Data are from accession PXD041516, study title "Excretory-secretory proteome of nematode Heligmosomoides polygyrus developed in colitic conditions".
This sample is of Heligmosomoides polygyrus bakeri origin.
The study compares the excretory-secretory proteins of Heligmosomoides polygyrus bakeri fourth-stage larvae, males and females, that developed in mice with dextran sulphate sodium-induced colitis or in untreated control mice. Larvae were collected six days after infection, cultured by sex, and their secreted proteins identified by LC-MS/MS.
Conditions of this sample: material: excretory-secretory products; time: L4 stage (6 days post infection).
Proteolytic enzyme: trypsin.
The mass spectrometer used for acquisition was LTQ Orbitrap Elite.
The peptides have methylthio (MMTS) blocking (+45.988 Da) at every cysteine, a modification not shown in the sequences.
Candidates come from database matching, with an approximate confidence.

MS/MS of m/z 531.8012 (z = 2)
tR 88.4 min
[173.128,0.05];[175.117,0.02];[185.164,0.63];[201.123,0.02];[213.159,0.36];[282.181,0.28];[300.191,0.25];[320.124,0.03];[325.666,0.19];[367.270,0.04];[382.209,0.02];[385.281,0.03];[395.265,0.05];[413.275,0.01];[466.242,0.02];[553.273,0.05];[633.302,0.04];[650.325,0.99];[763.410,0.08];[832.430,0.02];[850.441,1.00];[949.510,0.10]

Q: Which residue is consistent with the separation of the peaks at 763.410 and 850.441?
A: A residue mass of 87.032, that of serine (S), matches the observed gap of 87.031.

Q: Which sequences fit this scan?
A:
1. IVSLPSSFGR, 99%

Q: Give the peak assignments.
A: 175.117 (y(1)), 466.242 (y(4)), 553.273 (y(5)), 650.325 (y(6)), 325.666 (y(6)++), 763.410 (y(7)), 382.209 (y(7)++), 850.441 (y(8)), 949.510 (y(9)), 213.159 (b(2)), 300.191 (b(3)), 413.275 (b(4)), 633.302 (y(6)-NH3), 832.430 (y(8)-H2O), 282.181 (b(3)-H2O), 395.265 (b(4)-H2O), 185.164 (a(2)), 385.281 (a(4)), 173.128 (SL-CO internal), 201.123 (SL internal)

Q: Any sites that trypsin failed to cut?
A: None were missed.

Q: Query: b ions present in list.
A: b2, b3 and b4.

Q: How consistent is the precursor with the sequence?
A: The deviation from the calculated m/z of 531.8007 is +0.8 ppm.

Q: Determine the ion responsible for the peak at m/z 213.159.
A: The peak at m/z 213.159 is b(2): the first 2 residues (IV), charge 1+.